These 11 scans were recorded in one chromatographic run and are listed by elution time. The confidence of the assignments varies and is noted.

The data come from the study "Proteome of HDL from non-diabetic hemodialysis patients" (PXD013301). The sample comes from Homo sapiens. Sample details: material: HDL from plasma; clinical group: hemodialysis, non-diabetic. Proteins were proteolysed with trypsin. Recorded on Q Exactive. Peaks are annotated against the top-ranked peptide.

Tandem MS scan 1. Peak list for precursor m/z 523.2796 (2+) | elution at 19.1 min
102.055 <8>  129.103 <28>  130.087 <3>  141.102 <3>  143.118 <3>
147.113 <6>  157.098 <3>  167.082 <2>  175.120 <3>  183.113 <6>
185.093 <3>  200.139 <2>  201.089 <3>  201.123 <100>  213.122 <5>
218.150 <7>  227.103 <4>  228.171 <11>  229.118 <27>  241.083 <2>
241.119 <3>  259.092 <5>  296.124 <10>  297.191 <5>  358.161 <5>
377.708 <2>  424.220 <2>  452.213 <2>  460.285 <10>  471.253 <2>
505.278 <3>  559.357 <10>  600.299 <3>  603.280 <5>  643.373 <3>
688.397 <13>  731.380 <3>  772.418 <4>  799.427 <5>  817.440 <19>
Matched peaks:
147.113,y1 +K
460.285,y3 +K[Carbamidomethyl]Q
559.357,y4 +V
688.397,y5 +E
817.440,y6 +E
229.118,b2 +DL
358.161,b3 +E
129.103,y1-H2O
130.087,y1-NH3
799.427,y6-H2O
201.123,a2
241.083,internal EE-H2O
259.092,internal EE
102.055,immonium E
What it could be:
- DLEEVK[Carbamidomethyl]QK - 70%

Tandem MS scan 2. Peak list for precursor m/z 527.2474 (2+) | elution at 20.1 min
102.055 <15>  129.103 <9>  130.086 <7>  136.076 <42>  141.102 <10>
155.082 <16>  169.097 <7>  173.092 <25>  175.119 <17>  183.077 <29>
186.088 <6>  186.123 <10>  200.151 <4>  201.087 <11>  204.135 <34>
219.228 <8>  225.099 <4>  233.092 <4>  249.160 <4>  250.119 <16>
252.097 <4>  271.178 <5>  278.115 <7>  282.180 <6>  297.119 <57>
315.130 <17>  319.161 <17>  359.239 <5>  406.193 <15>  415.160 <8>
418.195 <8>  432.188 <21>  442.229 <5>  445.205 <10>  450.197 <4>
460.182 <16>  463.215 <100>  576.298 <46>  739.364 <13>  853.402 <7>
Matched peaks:
204.135,y1 +K[Carbamidomethyl]
319.161,y2 +D
406.193,y3 +S
463.215,y4 +G
576.298,y5 +I
739.364,y6 +Y
853.402,y7 +N
201.087,b2 +EA
315.130,b3 +N
186.123,y1-H2O
445.205,y4-H2O
183.077,b2-H2O
297.119,b3-H2O
460.182,b4-H2O
102.055,a1
173.092,a2
186.088,internal AN
250.119,internal NY-CO
278.115,internal NY
136.076,immonium Y
What it could be:
- EANYIGSDK[Carbamidomethyl] - 40%
- EANYIGSD[Carbamidomethyl]K - 35%
These differ only in where the modification sits.

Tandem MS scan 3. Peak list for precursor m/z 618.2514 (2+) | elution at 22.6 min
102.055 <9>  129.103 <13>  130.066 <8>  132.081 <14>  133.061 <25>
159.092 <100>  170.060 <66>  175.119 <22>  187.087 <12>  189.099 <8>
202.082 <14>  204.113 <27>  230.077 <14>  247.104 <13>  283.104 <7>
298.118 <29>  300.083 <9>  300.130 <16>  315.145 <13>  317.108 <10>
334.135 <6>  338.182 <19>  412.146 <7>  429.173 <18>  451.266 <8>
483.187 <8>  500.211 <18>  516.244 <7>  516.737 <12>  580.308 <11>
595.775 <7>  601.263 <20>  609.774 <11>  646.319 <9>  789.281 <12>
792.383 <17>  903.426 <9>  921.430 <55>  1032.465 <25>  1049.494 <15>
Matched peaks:
133.061,y1 +N
247.104,y2 +N
334.135,y3 +S
300.130,b2 +[Carbamidomethyl]-NQ
429.173,b3 +E
500.211,b4 +A
789.281,b6 +C[Carbamidomethyl]E
230.077,y2-NH3
317.108,y3-NH3
283.104,b2-NH3
412.146,b3-NH3
483.187,b4-NH3
102.055,immonium E
What it could be:
- [Carbamidomethyl]-NQEAC[Carbamidomethyl]ELSNN - 65%

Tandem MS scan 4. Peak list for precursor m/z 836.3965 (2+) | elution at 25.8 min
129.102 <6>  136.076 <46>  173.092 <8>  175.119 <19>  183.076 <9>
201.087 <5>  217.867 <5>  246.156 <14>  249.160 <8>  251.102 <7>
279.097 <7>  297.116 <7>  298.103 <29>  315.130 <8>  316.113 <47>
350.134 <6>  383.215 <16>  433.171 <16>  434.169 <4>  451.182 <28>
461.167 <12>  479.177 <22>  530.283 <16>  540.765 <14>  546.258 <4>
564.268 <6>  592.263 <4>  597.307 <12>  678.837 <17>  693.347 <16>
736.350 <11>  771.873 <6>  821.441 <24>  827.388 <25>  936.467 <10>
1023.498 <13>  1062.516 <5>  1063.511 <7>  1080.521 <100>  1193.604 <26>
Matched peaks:
175.119,y1 +R
246.156,y2 +A
383.215,y3 +H
530.283,y4 +F
693.347,y5 +Y
821.441,y6 +K
936.467,y7 +D
1023.498,y8 +S
1080.521,y9 +G
540.765,y9++
1193.604,y10 +I
597.307,y10++
678.837,y11++ +Y
736.350,y12++ +N[Deamidated]
771.873,y13++ +A
201.087,b2 +EA
316.113,b3 +N[Deamidated]
479.177,b4 +Y
592.263,b5 +I
1062.516,y9-H2O
183.076,b2-H2O
298.103,b3-H2O
461.167,b4-H2O
173.092,a2
451.182,a4
564.268,a5
827.388,p-H2O++
251.102,internal N[Deamidated]Y-CO
279.097,internal N[Deamidated]Y
350.134,internal AN[Deamidated]Y
136.076,immonium Y
What it could be:
- EAN[Deamidated]YIGSDKYFHAR - 90%

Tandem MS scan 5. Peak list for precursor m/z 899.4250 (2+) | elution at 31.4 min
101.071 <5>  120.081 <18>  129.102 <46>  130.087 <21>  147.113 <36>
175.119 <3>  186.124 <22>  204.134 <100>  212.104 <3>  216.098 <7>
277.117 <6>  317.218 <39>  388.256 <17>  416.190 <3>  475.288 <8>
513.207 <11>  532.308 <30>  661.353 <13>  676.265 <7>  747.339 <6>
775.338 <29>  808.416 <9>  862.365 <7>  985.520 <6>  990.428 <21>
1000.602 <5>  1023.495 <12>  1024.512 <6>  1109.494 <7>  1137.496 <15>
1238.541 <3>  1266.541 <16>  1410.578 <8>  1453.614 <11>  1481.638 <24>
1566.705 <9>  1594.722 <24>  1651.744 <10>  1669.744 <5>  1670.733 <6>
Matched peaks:
147.113,y1 +K
204.134,y2 +G
317.218,y3 +L
388.256,y4 +A
475.288,y5 +S
532.308,y6 +G
661.353,y7 +E
808.416,y8 +F
416.190,b4
513.207,b5 +D[Dehydrated]
676.265,b6 +Y
775.338,b7 +V
862.365,b8 +S
990.428,b9 +Q
1137.496,b10 +F
1266.541,b11 +E
1410.578,b13 +GS
1481.638,b14 +A
1594.722,b15 +L
1651.744,b16 +G
129.102,y1-H2O
130.087,y1-NH3
186.124,y2-H2O
747.339,a7
1238.541,a11
216.098,internal SQ
277.117,internal FE
101.071,immonium Q
120.081,immonium F
What it could be:
- DSGRD[Dehydrated]YVSQFEGSALGK - 60%
- D[Dehydrated]SGRDYVSQFEGSALGK - 20%
- DS[Dehydrated]GRDYVSQFEGSALGK - 10%
These differ only in where the modification sits.

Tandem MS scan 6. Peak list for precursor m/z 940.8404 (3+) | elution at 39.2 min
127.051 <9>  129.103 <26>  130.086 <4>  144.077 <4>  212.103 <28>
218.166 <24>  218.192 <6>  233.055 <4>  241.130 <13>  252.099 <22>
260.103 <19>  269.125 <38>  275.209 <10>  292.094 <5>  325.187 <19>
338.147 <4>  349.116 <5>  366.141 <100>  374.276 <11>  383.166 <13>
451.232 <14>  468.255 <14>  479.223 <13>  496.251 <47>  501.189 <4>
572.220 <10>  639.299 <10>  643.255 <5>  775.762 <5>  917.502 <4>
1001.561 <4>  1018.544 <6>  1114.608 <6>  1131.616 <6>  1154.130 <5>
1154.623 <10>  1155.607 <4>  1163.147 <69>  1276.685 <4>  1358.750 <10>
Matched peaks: -
What it could be: unknown

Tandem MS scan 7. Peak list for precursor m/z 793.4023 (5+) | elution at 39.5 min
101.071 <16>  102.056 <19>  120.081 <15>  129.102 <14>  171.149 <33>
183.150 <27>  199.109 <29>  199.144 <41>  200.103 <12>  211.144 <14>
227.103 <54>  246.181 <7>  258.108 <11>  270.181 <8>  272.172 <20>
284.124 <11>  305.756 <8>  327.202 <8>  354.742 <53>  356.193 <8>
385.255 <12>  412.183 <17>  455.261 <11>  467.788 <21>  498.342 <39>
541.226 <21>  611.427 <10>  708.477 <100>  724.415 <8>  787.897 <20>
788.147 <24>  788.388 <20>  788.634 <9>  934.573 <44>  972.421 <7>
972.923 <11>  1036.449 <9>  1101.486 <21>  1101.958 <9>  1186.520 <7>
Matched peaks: -
What it could be: no peptide assigned

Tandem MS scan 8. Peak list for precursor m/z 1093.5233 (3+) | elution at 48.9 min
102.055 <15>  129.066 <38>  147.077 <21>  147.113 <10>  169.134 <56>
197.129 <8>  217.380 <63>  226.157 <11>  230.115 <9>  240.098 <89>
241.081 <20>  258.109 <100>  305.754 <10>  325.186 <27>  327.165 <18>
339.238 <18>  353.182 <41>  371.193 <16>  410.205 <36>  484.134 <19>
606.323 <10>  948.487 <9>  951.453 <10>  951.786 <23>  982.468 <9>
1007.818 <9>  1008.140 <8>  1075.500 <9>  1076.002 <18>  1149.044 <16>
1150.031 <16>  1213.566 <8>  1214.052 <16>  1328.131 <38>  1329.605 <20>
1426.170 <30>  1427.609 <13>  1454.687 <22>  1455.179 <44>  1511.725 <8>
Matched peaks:
147.113,y1 +K
948.487,y8
1075.500,y17++
1149.044,y18++ +F
1213.566,y19++ +E
1328.131,y21++ +TQ
1426.170,y23++ +PV
1454.687,y24++ +G
1007.818,y25+++ +L
258.109,b2 +EQ
371.193,b3 +L
982.468,b9
240.098,b2-H2O
241.081,b2-NH3
353.182,b3-H2O
410.205,b4-H2O
606.323,b6-H2O
102.055,a1
230.115,a2
169.134,internal PV-CO
197.129,internal PV
1076.002,y17++ isotope
1455.179,y24++ isotope
What it could be:
- EQLGPVTQEFWDNLEK[Carbamidomethyl]ETEGLRQEMSK - 10%
- EQLGPVTQEFWDNLEKETE[Carbamidomethyl]GLRQEMSK - 5%
- EQLGPVTQEFWDNLEKE[Carbamidomethyl]TEGLRQEMSK - 5%
- EQLGPVTQEFWDNLE[Carbamidomethyl]KETEGLRQEMSK - 5%
These differ only in where the modification sits.

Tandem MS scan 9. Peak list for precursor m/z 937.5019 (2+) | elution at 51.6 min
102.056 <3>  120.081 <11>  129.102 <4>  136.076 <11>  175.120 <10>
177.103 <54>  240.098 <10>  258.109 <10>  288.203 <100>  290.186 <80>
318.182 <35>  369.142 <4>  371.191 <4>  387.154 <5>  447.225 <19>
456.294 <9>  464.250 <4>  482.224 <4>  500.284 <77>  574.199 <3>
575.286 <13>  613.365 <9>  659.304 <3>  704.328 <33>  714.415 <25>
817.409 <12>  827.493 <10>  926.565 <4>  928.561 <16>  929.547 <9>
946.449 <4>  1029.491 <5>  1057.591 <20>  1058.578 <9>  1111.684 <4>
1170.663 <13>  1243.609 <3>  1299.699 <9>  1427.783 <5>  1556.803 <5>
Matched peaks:
175.120,y1 +R
288.203,y2 +L
500.284,y4 +PD
613.365,y5 +I
714.415,y6 +T
827.493,y7 +I
928.561,y8 +T
1057.591,y9 +E
1170.663,y10 +L
1299.699,y11 +E
1427.783,y12 +Q
1556.803,y13 +E
318.182,b2 +[Carbamidomethyl]-FL
447.225,b3 +E
575.286,b4 +Q
704.328,b5 +E
817.409,b6 +L
946.449,b7 +E
1029.491,b8-H2O
1243.609,b10-H2O
177.103,a1
290.186,a2
240.098,internal EQ-H2O
258.109,internal EQ
369.142,internal EQE-H2O
371.191,internal LEQ
387.154,internal EQE
102.056,immonium E
120.081,immonium F
What it could be:
- [Carbamidomethyl]-FLEQELETITIPDLR - 70%

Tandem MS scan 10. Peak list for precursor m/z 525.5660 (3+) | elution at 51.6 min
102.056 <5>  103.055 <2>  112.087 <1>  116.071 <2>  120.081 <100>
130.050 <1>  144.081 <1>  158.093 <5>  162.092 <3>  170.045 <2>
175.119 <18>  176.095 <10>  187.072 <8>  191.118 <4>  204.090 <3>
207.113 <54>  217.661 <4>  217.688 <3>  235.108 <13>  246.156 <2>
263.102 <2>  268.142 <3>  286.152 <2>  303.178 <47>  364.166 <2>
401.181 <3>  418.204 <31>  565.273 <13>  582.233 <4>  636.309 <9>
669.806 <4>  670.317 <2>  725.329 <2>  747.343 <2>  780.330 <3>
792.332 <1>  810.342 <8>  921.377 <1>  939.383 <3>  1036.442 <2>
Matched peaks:
175.119,y1 +R
246.156,y2 +A
303.178,y3 +G
418.204,y4 +D
565.273,y5 +F
636.309,y6 +A
235.108,b2 +SF
939.383,b8
158.093,y1-NH3
286.152,y3-NH3
401.181,y4-NH3
364.166,b3-H2O
921.377,b8-H2O
207.113,a2
263.102,internal FD
112.087,immonium R-NH3
120.081,immonium F
What it could be:
- SFFSFLGEAFDGAR with an aluminium ion in place of three protons (+23.958 Da); the site is not settled - 90%

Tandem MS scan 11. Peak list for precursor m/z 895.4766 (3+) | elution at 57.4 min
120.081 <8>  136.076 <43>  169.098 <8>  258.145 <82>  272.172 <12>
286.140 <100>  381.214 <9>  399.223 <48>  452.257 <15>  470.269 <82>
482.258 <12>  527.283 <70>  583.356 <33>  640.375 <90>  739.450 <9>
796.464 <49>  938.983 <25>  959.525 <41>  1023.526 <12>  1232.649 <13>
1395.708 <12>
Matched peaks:
272.172,y2 +PR
583.356,y5 +LPT
739.450,y7 +VG
796.464,y8 +G
959.525,y9 +Y
1232.649,y11 +C[Carbamidomethyl]L
1395.708,y12 +Y
938.983,y17++
286.140,b2 +[Carbamidomethyl]-DL
399.223,b3 +L
470.269,b4 +A
527.283,b5 +G
640.375,b6 +L
381.214,b3-H2O
452.257,b4-H2O
258.145,a2
169.098,internal PA
482.258,internal PGVEV
136.076,immonium Y
What it could be:
- [Carbamidomethyl]-DLLAGLPAPGVEVYC[Carbamidomethyl]LYGVGLPTPR - 65%
- D[Carbamidomethyl]LLAGLPAPGVEVYC[Carbamidomethyl]LYGVGLPTPR - 10%
These differ only in where the modification sits.